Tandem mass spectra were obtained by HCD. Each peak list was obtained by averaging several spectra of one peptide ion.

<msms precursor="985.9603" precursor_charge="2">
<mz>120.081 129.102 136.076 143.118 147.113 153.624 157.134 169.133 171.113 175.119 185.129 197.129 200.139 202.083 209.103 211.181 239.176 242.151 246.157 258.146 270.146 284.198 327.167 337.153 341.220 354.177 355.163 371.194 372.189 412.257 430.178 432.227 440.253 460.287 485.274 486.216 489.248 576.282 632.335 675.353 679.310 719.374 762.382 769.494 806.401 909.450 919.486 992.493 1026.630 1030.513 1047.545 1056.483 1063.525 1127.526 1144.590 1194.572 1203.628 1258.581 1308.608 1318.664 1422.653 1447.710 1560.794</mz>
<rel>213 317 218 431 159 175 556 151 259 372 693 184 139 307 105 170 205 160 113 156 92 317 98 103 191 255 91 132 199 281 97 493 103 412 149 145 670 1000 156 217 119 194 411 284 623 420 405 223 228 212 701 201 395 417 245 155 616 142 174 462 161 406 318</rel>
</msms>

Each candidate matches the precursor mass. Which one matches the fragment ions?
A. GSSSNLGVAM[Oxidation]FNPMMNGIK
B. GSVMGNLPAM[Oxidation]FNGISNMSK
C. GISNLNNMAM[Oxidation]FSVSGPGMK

GISNLNNMAM[Oxidation]FSVSGPGMK, choice C. How many b and y ions does each candidate match? 1 for A, 1 for B and 14 for C.

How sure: almost certain, 99%
Annotation: 120.081 [imm F], 129.102 [y1-H2O+], 143.118 [a2+], 147.113 [y1+], 171.113 [b2+], 258.146 [b3+], 354.177 [b4-H2O+], 355.163 [b4-NH3+], 372.189 [b4+], 432.227 [y4+], 485.274 [b5+], 489.248 [y5+], 576.282 [y6+], 675.353 [y7+], 762.382 [y8+], 909.450 [y9+], 992.493 [y10-CH4SO+], 1056.483 [y10+], 1063.525 [y11-CH4SO+], 1127.526 [y11+], 1194.572 [y12-CH4SO+], 1258.581 [y12+], 1308.608 [y13-CH4SO+], 1422.653 [y14-CH4SO+]